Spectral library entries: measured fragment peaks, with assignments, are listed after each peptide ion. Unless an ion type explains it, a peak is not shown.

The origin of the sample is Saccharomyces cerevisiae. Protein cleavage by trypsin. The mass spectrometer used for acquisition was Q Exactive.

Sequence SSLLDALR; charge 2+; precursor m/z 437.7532
86.097; 100 = imm L/I,
587.349; 32 = y5,
474.265; 29 = y4,
359.240; 15 = y3,
700.433; 14 = y6,
270.144; 14 = b3-H2O,
147.076; 11 = a2,
175.072; 9 = b2,
199.180; 9 = int(LL-CO),
175.118; 9 = y1,
173.128; 5 = int(SL-CO),
201.122; 4 = int(SL),
227.176; 3 = int(LL),
88.040; 3 = imm D,
288.152; 3 = b3,
158.092; 2 = y1-NH3,
288.202; 1 = y2,
157.062; 1 = b2-H2O,
271.175; 1 = y2-NH3
Match probability: 99%

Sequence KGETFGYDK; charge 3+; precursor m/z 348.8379
84.081; 100 = imm K-NH3,
129.102; 93 = y1-H2O,
120.081; 63 = imm F,
147.112; 46 = y1,
130.086; 26 = y1-NH3,
136.075; 21 = imm Y,
482.223; 11 = y4,
84.045; 10 = imm E-H2O,
398.203; 8 = b4-H2O,
102.055; 8 = imm E,
262.140; 7 = y2,
88.040; 7 = imm D,
74.061; 6 = y1++,
416.210; 5 = b4,
101.107; 4 = a1,
186.123; 4 = b2
Match probability: 99%

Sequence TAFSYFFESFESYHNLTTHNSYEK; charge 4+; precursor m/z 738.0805
979.440; 100 = y8,
223.107; 85 = int(SY-CO),
978.938; 65 = y16++,
267.149; 63 = int(FF-CO),
283.143; 58 = int(YF-CO),
1116.996; 54 = y18++,
380.160; 49 = int(FSY-H2O),
1043.461; 48 = y17++,
1206.573; 47 = y10,
251.102; 46 = int(SY),
207.112; 42 = int(FS-CO),
235.107; 40 = int(FS),
398.170; 36 = int(FSY),
277.118; 34 = int(FE),
640.291; 34 = y5,
1190.532; 34 = y19++,
878.398; 33 = y7,
1343.630; 33 = y11,
249.123; 30 = int(FE-CO),
295.144; 30 = int(FF),
861.889; 28 = y14++,
777.350; 27 = y6,
311.139; 26 = int(YF),
526.252; 24 = y4,
1034.456; 23 = y17-H2O++,
935.423; 22 = y15++,
797.365; 22 = y13++,
389.181; 21 = y6++,
1092.528; 21 = y9,
970.427; 21 = y16-NH3++,
364.149; 19 = int(FES),
320.160; 18 = b3,
1593.712; 17 = y13,
672.314; 14 = y11++,
1108.485; 13 = y18-NH3++,
424.187; 13 = int(FFE),
853.379; 12 = y14-NH3++,
276.156; 12 = y2,
346.138; 12 = int(FES-H2O),
439.217; 12 = y3,
258.145; 11 = y2-H2O,
663.319; 11 = y11-H2O++,
219.112; 11 = int(AF),
699.312; 10 = b6-H2O,
217.097; 10 = int(FS-H2O),
552.244; 9 = b5-H2O,
961.422; 9 = y8-H2O
Match probability: 99%